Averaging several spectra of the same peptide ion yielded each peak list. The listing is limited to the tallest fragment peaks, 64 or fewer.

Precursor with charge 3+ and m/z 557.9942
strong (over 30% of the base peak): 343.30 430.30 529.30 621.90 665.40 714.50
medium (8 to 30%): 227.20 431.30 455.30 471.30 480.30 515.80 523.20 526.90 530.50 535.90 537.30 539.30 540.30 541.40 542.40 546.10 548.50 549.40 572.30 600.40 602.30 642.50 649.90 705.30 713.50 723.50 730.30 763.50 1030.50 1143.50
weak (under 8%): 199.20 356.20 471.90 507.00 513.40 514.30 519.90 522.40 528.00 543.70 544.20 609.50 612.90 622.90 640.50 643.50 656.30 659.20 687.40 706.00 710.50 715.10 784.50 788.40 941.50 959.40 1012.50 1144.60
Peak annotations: 343.30 is y3+ +PVK, 430.30 is y4+ +S, 529.30 is y5+ +V, 642.50 is y6+ +L, 713.50 is y7+ +A, 784.50 is y8+ +A, 535.90 is y12++, 609.50 is y13++ +F, 723.50 is y15++ +EV, 227.20 is b2+ +LL, 356.20 is b3+ +E, 455.30 is b4+ +V, 602.30 is b5+ +F, 730.30 is b7+ +GA, 959.40 is b10+ +GTA, 480.30 is b10++, 1030.50 is b11+ +A, 515.80 is b11++, 1143.50 is b12+ +L, 572.30 is b12++, 621.90 is b13++ +V, 665.40 is b14++ +S, 763.50 is b16++ +PV, 526.90 is y12-H2O++, 600.40 is y13-H2O++, 649.90 is y14-H2O++, 941.50 is b10-H2O+, 471.30 is b10-H2O++, 1012.50 is b11-H2O+, 612.90 is b13-H2O++, 656.30 is b14-H2O++, 199.20 is a2+, 431.30 is y4+ isotope, 643.50 is y6+ isotope, 1144.60 is b12+ isotope
Best hit: LLEVFGAGTAALVSPVK
Chance of being right: 0.99
Formula: C78H130N18O22 | Calculated monoisotopic mass: 1670.9607 Da | Bond coverage: 12 of 16 | Order taken from the database: G6-A7, G8-T9, P15-V16

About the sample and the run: The sample was prepared from Schizosaccharomyces pombe. Fragmentation | CID. Fragments were measured at unit resolution, so match them within 0.5 m/z.